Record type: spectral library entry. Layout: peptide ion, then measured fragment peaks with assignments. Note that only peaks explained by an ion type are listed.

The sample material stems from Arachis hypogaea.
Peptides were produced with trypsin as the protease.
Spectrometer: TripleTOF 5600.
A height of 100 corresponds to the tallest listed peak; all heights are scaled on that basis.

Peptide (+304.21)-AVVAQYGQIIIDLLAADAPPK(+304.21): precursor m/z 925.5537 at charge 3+
136.077 28 imm. Y
376.246 41 b1
451.325 41 y1
475.320 54 b2
548.365 39 y2
574.394 30 b3
645.416 17 b4
716.469 21 y4
773.483 82 b5
831.498 22 y5
936.547 32 b6
993.554 23 b7
1121.616 100 b8
1234.711 14 b9
1347.796 38 b10
Confidence in the match: 99%

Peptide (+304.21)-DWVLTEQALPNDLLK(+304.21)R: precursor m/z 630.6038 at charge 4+
159.093 14 imm. W
175.118 17 y1
203.102 15 internal-TE-CO
231.096 9 internal-TE
417.297 10 y4 2+
420.238 100 b1
578.314 21 a2
606.317 47 b2
677.394 21 a3
818.472 15 b4
901.506 16 b5-H2O
919.530 9 b5
1159.711 18 y7
1272.803 14 y8
1343.833 10 y9
Confidence in the match: 99%

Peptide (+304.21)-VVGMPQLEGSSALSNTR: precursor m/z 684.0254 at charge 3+
175.118 52 y1
376.289 25 a1
404.285 81 b1
503.348 26 b2
560.375 100 b3
691.404 67 b4
835.428 22 y8
892.451 62 y9
916.519 40 b6
1021.496 40 y10
1134.566 22 y11
Confidence in the match: 99%

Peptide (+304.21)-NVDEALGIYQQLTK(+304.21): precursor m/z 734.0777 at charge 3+
136.076 35 imm. Y
419.255 16 b1
420.185 7 internal-YQQ
451.313 29 y1
518.332 5 b2
552.362 59 y2
633.344 16 b3
665.451 28 y3
762.386 29 b4
776.480 7 y4-NH3
793.505 15 y4
833.426 68 b5
904.544 6 y5-NH3
946.521 19 b6
1003.533 100 b7
1084.619 10 y6
1116.627 27 b8
1279.673 8 b9
1535.799 5 b11
Confidence in the match: 99%